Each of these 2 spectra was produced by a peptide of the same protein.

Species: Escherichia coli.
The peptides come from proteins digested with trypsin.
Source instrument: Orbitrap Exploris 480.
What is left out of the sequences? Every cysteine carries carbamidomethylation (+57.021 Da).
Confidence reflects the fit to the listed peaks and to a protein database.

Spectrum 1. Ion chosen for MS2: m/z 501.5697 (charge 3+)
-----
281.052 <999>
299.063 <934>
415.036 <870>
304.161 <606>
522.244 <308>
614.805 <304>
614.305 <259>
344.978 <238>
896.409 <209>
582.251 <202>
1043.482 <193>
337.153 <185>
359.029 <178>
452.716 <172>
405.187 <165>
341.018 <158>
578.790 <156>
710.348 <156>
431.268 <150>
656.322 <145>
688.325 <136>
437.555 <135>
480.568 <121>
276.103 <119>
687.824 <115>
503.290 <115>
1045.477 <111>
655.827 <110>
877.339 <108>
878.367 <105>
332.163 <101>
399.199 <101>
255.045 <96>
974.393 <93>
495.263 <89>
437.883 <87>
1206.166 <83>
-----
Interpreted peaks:
  304.161 y2
  582.251 y4
  710.348 y5
  896.409 y7
  1043.482 y8
  522.244 y8++
  578.790 y9++
  614.305 y10++
  687.824 y11++
  276.103 b3
  655.827 y11-CH4SO++
  452.716 b9-NH3++
  332.163 internal M[Oxidation]AL
  614.805 y10++ M+1
  688.325 y11++ M+1
Best match: GAM[Oxidation]ALFGEKYDER, probability 99%

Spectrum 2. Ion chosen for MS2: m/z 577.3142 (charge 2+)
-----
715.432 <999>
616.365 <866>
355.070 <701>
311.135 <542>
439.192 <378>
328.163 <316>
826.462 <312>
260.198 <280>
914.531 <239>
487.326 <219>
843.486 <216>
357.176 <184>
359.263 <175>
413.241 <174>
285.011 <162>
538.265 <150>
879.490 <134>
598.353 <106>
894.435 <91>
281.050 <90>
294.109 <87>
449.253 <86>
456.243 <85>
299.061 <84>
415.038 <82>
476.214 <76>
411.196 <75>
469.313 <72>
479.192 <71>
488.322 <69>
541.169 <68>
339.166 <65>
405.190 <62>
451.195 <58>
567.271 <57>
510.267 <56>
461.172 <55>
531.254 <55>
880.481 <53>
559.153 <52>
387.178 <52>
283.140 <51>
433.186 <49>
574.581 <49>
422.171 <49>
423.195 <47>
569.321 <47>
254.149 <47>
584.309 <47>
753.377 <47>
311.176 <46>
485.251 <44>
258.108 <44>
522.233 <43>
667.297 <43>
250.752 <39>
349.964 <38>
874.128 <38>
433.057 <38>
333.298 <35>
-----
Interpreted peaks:
  260.198 y2
  359.263 y3
  487.326 y4
  616.365 y5
  715.432 y6
  843.486 y7
  914.531 y8
  311.135 b3
  439.192 b4
  538.265 b5
  667.297 b6
  894.435 b8
  469.313 y4-H2O
  598.353 y5-H2O
  826.462 y7-NH3
  413.241 y7-H2O++
  449.253 y8-NH3++
  294.109 b3-NH3
  422.171 b4-NH3
  283.140 a3
  411.196 a4
  510.267 a5
  258.108 internal EQ
  328.163 internal QAQ
  339.166 internal QVE-H2O
  357.176 internal QVE
  456.243 internal VEQV
Best match: [Gln->pyro-Glu]-QQAQVEQVLK, probability 99%

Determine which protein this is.
Alanine--tRNA ligase (alaS, Q8X3W8).

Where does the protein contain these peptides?
QQAQVEQVLK (352-361), GAMALFGEKYDER (640-652).

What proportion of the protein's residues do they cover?
23 out of 876 residues (3%).